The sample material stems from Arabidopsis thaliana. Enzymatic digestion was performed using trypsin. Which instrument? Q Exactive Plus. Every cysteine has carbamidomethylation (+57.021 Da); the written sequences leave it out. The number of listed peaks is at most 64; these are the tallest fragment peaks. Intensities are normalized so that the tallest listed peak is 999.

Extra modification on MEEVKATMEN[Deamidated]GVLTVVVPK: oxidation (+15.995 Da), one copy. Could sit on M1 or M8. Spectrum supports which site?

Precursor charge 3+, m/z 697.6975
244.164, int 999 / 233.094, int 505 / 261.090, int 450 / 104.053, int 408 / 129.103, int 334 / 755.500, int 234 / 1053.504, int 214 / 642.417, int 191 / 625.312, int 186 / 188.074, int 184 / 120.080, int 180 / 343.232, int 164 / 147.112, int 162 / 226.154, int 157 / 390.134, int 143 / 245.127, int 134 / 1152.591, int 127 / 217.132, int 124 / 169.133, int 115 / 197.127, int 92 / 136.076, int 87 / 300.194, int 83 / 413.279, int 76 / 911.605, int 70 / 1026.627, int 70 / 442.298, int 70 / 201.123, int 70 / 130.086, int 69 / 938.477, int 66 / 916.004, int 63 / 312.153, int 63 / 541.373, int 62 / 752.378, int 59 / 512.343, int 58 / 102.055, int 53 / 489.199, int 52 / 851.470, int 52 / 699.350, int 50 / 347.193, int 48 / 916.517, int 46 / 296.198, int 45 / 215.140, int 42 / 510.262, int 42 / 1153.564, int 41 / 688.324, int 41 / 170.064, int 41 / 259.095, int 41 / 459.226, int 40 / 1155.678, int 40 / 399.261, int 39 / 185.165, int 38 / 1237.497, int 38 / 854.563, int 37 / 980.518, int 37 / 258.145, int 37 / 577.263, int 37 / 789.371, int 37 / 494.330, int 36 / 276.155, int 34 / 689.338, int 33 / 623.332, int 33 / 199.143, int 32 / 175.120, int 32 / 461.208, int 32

M8, not M1, is consistent with b2+ at 261.090, b3+ at 390.134 and y17++ at 916.004. Answer: M8 (MEEVKATM[Oxidation]EN[Deamidated]GVLTVVVPK).

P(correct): 95%
Ion assignments: imm(E) at 102.055; imm(M) at 104.053; y1-H2O+ at 129.103; y1-NH3+ at 130.086; y1+ at 147.112; int VP-CO at 169.133; int VP at 197.127; int VV at 199.143; int TV at 201.123; int LT at 215.140; y2-H2O+ at 226.154; a2+ at 233.094; y2+ at 244.164; b2+ at 261.090; int VVP at 296.198; y3+ at 343.232; b3+ at 390.134; int TVVV at 399.261; y4+ at 442.298; a4+ at 461.208; b4+ at 489.199; y5+ at 541.373; y6+ at 642.417; b6+ at 688.324; y7+ at 755.500; b7+ at 789.371; y16++ at 851.470; y8+ at 854.563; y9+ at 911.605; y17++ at 916.004; y18++ at 980.518; y10+ at 1026.627; y11+ at 1155.678; b11+ at 1237.497